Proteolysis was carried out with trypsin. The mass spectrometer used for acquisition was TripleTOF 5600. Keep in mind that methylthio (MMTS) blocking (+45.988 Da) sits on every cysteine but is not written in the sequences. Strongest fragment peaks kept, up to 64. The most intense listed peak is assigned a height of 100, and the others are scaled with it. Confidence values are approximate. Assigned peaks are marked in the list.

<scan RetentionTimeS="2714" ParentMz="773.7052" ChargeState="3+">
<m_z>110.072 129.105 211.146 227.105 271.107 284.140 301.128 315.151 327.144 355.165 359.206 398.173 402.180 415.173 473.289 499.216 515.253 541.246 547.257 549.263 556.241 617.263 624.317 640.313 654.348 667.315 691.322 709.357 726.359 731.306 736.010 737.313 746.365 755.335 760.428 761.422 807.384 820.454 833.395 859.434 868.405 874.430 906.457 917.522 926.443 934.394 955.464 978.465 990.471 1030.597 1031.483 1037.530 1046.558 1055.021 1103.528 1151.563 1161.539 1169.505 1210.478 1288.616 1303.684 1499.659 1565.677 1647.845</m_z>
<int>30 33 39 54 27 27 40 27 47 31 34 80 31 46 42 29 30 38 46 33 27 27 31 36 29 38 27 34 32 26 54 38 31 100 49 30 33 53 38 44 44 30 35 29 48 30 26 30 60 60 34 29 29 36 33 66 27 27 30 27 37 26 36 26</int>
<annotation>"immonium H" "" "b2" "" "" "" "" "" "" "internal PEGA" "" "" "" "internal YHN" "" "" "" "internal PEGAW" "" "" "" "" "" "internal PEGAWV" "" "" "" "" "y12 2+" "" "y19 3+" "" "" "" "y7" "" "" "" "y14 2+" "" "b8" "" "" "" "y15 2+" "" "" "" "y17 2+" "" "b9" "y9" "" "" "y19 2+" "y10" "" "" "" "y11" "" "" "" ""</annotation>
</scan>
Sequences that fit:
1. LPEGAWVDYHNYNTADNLVK [99%]
Monoisotopic mass: 2318.0968 Da; Explained intensity: 31%; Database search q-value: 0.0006; Precursor neutral mass: 2318.094 Da